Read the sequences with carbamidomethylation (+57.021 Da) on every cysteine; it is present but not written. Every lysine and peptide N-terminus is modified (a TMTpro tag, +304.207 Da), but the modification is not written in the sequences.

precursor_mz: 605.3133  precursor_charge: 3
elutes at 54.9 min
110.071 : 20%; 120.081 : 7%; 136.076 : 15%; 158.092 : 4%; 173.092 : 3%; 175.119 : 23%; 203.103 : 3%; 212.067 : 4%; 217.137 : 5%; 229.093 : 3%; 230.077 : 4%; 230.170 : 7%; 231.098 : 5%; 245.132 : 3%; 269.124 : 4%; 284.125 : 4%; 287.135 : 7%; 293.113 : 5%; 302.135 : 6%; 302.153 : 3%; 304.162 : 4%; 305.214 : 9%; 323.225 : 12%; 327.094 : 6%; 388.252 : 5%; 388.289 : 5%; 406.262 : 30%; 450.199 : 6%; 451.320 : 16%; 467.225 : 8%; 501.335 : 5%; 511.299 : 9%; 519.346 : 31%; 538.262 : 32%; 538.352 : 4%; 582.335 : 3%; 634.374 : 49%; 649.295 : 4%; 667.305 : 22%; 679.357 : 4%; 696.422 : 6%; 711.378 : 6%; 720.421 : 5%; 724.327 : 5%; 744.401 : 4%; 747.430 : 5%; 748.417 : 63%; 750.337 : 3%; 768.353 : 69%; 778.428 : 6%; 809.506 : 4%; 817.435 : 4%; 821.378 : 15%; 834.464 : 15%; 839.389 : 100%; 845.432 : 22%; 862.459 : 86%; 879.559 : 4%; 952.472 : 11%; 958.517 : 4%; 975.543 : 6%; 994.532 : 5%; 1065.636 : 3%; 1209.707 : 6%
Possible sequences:
- TLDNNLATEAYER, 0.99
PTMs: only the fixed ones
Formula: C71[13C]7H125N19[15N]2O28
Monoisotopic mass: 1812.9178 Da
Precursor error: +0.1 ppm
Explained intensity: 79%
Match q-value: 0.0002
Matched peaks: 839.389: y7, 862.459: b5, 768.353: y6, 748.417: b4, 634.374: b3, 538.262: y4, 519.346: b2, 406.262: b1, 175.119: y1, 667.305: y5, 845.432: b5-NH3, 821.378: y7-H2O, 136.076: imm(Y), 834.464: a5, 952.472: y8, 305.214: whole tag, 467.225: y3, 287.135: y2-NH3, 302.135: internal ATE, 450.199: y3-NH3, 975.543: b6, 720.421: a4, 501.335: b2-H2O, 293.113: internal YE, 231.098: internal TE, 649.295: y5-H2O, 230.077: internal DN, 158.092: y1-NH3, 304.162: y2, 958.517: b6-NH3, 284.125: internal ATE-H2O, 750.337: y6-H2O, 173.092: internal AT, 229.093: internal NN, 203.103: internal TE-CO

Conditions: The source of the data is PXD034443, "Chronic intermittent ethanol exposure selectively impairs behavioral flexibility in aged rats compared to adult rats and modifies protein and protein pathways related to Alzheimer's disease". The sample analysed here came from Rattus norvegicus. Experimental condition: material: hippocampus; time: young adult (8 weeks old at start); tmt mix: ethanol gavage and water gavage rats; fraction: 14. The peptides result from digestion with trypsin. What were the spectra measured on? Q Exactive HF.